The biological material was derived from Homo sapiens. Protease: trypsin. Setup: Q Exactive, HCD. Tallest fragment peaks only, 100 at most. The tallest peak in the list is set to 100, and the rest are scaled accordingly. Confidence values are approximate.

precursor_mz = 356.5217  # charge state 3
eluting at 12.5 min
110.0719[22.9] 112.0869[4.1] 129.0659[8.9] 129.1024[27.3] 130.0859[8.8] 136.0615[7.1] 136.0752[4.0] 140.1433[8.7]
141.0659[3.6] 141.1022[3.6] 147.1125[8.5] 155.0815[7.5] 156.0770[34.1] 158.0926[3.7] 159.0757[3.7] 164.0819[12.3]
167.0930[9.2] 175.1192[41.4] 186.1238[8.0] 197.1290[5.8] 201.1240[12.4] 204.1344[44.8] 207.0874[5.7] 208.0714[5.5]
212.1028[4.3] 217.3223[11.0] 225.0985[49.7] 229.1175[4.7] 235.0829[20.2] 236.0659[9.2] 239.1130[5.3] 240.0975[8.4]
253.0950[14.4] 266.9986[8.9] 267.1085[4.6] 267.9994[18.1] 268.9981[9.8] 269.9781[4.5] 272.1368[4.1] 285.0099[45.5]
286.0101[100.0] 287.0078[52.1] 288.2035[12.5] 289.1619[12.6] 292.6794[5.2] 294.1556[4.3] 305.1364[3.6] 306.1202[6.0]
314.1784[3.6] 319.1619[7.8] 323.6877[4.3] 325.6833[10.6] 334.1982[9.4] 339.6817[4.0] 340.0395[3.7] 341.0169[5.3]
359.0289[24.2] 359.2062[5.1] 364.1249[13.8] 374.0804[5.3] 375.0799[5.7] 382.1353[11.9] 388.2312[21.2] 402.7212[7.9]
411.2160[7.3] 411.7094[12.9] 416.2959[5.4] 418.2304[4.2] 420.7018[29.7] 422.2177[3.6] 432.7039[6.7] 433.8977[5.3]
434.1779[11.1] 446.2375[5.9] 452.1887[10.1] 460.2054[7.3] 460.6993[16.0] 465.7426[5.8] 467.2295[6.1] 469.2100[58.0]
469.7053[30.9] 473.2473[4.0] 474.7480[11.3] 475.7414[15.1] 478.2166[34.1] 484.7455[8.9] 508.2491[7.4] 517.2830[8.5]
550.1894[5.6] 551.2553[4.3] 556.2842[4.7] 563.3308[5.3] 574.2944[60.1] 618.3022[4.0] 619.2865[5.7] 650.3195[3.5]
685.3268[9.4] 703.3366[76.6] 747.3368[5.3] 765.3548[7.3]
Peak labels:
- y1, 147.1125
- y2, 204.1344
- y3, 319.1619
- y4, 418.2304
- y8++, 484.7455
- b2, 229.1175
- b4, 551.2553
- b5, 650.3195
- y1-H2O, 129.1024
- y1-NH3, 130.0859
- y2-H2O, 186.1238
- y7-H2O++, 411.2160
- y7-NH3++, 411.7094
- y8-H2O++, 475.7414
- a2, 201.1240
- imm(H), 110.0719
Candidate: VEQH[Carbamidomethyl]VVDGK
Confidence in the match: 35%
Measured neutral mass: 1066.543 Da